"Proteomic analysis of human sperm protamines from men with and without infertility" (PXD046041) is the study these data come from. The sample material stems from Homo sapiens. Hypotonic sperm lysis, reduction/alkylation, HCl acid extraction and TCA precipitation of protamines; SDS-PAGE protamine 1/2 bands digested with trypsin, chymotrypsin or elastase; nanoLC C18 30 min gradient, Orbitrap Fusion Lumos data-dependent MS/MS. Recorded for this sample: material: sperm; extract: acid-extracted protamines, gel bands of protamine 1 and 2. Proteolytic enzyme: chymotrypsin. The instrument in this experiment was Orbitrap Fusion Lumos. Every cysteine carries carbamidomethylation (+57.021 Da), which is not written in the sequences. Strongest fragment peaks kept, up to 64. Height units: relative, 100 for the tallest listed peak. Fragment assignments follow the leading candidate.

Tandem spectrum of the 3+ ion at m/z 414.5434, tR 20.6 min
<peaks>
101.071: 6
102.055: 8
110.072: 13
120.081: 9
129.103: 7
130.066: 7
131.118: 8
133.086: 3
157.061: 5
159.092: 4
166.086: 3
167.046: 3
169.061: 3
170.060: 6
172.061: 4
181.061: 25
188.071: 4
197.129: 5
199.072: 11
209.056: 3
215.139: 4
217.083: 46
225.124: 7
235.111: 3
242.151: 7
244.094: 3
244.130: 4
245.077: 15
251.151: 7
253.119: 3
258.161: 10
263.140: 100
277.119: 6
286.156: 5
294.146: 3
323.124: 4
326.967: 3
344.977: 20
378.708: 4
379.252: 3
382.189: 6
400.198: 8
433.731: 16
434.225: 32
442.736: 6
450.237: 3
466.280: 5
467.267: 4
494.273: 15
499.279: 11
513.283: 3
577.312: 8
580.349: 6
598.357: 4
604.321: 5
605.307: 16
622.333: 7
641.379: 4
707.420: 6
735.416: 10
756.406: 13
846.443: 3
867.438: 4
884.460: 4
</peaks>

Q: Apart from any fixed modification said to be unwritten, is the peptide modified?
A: No, none to report.

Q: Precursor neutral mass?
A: From (m/z − 1.00728) × 3 we get 1240.608 Da.

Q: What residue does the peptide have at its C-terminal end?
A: That is phenylalanine (F).

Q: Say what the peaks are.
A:
y1	166.086
y2	263.140
y3	400.198
y4	513.283
y5	641.379
y6	756.406
y6++	378.708
y7	884.460
y7++	442.736
y8++	499.279
b2	245.077
y3-H2O	382.189
y7-NH3	867.438
y7-H2O++	433.731
y7-NH3++	434.225
a2	217.083
LQ internal	242.151
QD internal	244.094
DK internal	244.130
IH internal	251.151
DKIH internal	494.273
imm. Q	101.071
imm. E	102.055
imm. H	110.072
imm. F	120.081

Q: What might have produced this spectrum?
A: DELQDKIHPF
ID confidence: 99%

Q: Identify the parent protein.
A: Beta-casein (CSN2, P02666, Bos taurus), residues 58 to 67.